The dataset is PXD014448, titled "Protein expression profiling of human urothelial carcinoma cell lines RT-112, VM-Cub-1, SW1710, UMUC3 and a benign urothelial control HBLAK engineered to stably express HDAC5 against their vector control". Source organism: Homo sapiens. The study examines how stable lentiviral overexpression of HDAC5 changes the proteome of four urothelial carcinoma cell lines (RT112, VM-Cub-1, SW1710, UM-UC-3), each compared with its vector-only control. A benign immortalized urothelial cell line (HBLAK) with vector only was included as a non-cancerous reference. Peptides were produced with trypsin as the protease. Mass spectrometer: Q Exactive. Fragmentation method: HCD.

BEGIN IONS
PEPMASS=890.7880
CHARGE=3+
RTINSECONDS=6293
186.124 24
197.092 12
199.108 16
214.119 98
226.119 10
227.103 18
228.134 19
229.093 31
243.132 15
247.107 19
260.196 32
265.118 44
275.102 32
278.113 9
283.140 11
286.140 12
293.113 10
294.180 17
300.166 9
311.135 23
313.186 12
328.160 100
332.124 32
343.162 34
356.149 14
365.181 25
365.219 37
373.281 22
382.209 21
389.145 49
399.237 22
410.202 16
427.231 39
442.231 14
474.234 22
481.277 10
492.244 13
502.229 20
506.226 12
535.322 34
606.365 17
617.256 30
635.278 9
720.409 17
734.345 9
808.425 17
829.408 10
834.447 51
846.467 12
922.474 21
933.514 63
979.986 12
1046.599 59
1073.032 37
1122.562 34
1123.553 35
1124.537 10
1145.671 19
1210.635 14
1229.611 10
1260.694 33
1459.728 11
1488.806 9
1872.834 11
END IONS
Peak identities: 328.16: b3, 214.12: b2, 427.23: b4, 1073.03: y17++, 1122.56: y18++, 260.20: y2, 186.12: a2, 311.14: b3-NH3, 399.24: a4, 373.28: y3, 922.47: y15++, 808.43: y13++, 410.20: b4-NH3, 313.19: internal NVV, 197.09: b2-NH3, 979.99: y16++, 1459.73: y12, 300.17: a3
Top candidate: VNNVVWDLDRPLEEDC(cam)TLELLK, very likely, 90%
Modifications: carbamidomethylation on C16; Molecular formula: C117H188N30O39S; Error: +1.9 ppm; Matched intensity: 35%; Backbone bonds with an ion: 10 of 21; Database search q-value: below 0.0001; Neutral mass: 2669.342 Da; Stretches of unproven order: V1-N2, L8-D9, P11-E19, L21-K22
Likely interfering peptide: EYGGLDVLVNNAGIAFK, charge 2, m/z 890.47; its peaks: 293.11: b2, 294.18: y2, 365.22: y3, 535.32: y5, 834.45: y8, 933.51: y9, 1046.60: y10, 1145.67: y11, 1260.69: y12